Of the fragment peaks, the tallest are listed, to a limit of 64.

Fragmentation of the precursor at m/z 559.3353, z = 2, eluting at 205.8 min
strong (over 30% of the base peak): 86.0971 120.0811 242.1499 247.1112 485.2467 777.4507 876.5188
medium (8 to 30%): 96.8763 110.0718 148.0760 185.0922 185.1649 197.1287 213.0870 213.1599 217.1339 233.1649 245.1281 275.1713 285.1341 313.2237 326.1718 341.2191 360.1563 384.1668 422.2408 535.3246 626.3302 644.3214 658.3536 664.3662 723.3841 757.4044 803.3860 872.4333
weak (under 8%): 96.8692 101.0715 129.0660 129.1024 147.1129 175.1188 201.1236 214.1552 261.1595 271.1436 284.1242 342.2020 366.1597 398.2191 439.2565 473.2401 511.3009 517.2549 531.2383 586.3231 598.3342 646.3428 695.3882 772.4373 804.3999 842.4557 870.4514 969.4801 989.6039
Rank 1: GALVLELFGAK
Posterior probability: 0.99
Next best: none
Modifications: none; Elemental formula: C53H88N12O14; Calculated mass: 1116.6543 Da; Precursor mass error: +1.6 ppm; Share of listed intensity explained: 54%; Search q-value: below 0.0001; Observed mass: 1116.656 Da
Matched peaks: 86.0971 imm L/I | 101.0715 a2 | 120.0811 imm F | 129.0660 b2 | 129.1024 y1-H2O | 147.1129 y1 | 185.1649 internal-LV-CO | 201.1236 y2-NH3 | 213.1599 internal-LV | 214.1552 a3 | 233.1649 internal-LF-CO | 242.1499 b3 | 261.1595 internal-LF | 275.1713 y3 | 313.2237 a4 | 341.2191 b4 | 342.2020 internal-VLE | 422.2408 y4 | 535.3246 y5 | 664.3662 y6 | 777.4507 y7 | 876.5188 y8 | 989.6039 y9

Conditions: Experimental condition: organism: Synechococcus; treatment: cyanophage infection. Cleaved with trypsin. Spectra from Q Exactive, fragmentation method HCD.